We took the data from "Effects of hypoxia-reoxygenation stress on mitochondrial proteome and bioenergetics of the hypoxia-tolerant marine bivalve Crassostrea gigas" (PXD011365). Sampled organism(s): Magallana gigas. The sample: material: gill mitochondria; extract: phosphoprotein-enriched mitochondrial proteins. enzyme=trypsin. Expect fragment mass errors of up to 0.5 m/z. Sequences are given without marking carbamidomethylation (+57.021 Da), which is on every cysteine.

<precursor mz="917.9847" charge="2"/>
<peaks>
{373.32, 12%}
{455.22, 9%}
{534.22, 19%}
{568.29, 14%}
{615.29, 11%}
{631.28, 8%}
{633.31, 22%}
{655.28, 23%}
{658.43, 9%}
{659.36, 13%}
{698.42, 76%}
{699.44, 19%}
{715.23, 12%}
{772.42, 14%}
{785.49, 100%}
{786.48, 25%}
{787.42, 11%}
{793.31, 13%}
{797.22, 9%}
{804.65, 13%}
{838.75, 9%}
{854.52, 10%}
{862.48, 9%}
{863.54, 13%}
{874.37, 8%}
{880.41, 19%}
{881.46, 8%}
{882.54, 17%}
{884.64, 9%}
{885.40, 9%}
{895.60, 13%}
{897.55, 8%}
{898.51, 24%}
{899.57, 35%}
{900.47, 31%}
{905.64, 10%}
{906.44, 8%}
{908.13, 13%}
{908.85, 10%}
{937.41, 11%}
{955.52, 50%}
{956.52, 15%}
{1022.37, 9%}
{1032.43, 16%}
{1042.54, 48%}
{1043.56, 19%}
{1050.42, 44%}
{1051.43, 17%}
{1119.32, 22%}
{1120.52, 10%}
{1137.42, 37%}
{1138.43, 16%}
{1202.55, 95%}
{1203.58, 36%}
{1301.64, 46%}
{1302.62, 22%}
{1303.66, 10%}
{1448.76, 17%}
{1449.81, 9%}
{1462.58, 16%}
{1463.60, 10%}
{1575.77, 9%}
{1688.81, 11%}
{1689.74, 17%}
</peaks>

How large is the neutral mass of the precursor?
Evaluating 2 × (m/z − 1.00728) gives 1833.955 Da.

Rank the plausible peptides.
ASDLFVCSGLSPEVLLK, 0.99

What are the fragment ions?
785.49 y7
1202.55 y11
698.42 y6
955.52 y9
1042.54 y10
1301.64 y12
1050.42 b10
1137.42 b11
1203.58 y11 isotope
786.48 y7 isotope
898.51 y8
1302.62 y12 isotope
633.31 b6
699.44 y6 isotope
880.41 b8
1043.56 y10 isotope
534.22 b5
1051.43 b10 isotope
882.54 y16++
1448.76 y13
1462.58 b14
1138.43 b11 isotope
1032.43 b10-H2O
956.52 y9 isotope
793.31 b7
373.32 y3
615.29 b6-H2O
1688.81 b16
937.41 b9
1463.60 b14 isotope
908.85 prec-H2O++
455.22 y4-NH3
1449.81 y13 isotope
1575.77 b15

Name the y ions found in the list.
y3, y6, y7, y8, y9, y10, y11, y12, y13 and y16.

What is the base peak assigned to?
The ion observed at m/z 785.49 is y7. It represents the last 7 residues (SPEVLLK), charge 1+.

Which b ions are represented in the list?
b5, b6, b7, b8, b9, b10, b11, b14, b15 and b16.